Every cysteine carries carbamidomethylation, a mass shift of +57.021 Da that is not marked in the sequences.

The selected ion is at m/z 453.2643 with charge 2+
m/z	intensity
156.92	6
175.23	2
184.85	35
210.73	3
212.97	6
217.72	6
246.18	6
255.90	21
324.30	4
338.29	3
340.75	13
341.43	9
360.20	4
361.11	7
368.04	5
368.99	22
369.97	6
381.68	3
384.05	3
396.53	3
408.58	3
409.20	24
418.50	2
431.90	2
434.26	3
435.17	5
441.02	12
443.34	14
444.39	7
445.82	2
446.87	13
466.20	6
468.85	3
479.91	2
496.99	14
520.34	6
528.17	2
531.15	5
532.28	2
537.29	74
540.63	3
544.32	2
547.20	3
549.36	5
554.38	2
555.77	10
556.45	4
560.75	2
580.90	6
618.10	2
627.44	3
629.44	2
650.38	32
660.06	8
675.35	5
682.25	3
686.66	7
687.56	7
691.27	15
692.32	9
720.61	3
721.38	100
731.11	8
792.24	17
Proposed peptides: {"IAAIQYAR": "very high"}
Formula: C41H68N12O11; Theoretical neutral mass: 904.5131 Da; Precursor error: +1.1 ppm; Bond coverage: 7 of 7; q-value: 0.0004; Species: Trichococcus patagoniensis
Assigned peaks:
156.92	6	unassigned
175.23	2	unassigned
184.85	35	b2
210.73	3	unassigned
212.97	6	unassigned
217.72	6	unassigned
246.18	6	unassigned
255.90	21	b3
324.30	4	unassigned
338.29	3	unassigned
340.75	13	unassigned
341.43	9	unassigned
360.20	4	unassigned
361.11	7	unassigned
368.04	5	unassigned
368.99	22	b4
369.97	6	b4 isotope
381.68	3	unassigned
384.05	3	unassigned
396.53	3	unassigned
408.58	3	unassigned
409.20	24	y3
418.50	2	unassigned
431.90	2	unassigned
434.26	3	unassigned
435.17	5	unassigned
441.02	12	unassigned
443.34	14	unassigned
444.39	7	unassigned
445.82	2	unassigned
446.87	13	unassigned
466.20	6	unassigned
468.85	3	unassigned
479.91	2	unassigned
496.99	14	b5
520.34	6	unassigned
528.17	2	unassigned
531.15	5	unassigned
532.28	2	unassigned
537.29	74	y4
540.63	3	unassigned
544.32	2	unassigned
547.20	3	unassigned
549.36	5	unassigned
554.38	2	unassigned
555.77	10	unassigned
556.45	4	unassigned
560.75	2	unassigned
580.90	6	unassigned
618.10	2	unassigned
627.44	3	unassigned
629.44	2	unassigned
650.38	32	y5
660.06	8	b6
675.35	5	unassigned
682.25	3	unassigned
686.66	7	unassigned
687.56	7	unassigned
691.27	15	unassigned
692.32	9	unassigned
720.61	3	unassigned
721.38	100	y6
731.11	8	b7
792.24	17	y7

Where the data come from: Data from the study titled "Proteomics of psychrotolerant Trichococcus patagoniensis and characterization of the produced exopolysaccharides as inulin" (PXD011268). Material from Trichococcus patagoniensis was analysed. Sample conditions: strain: DSM 18806T; material: cells; treatment: growth at 30 °C; extract: French press lysate, in-gel tryptic digest; fraction: gel slice b. Proteins were proteolysed with trypsin. Run on LTQ Orbitrap, fragmented with CID. MS2 resolution: low (0.5 m/z tolerance).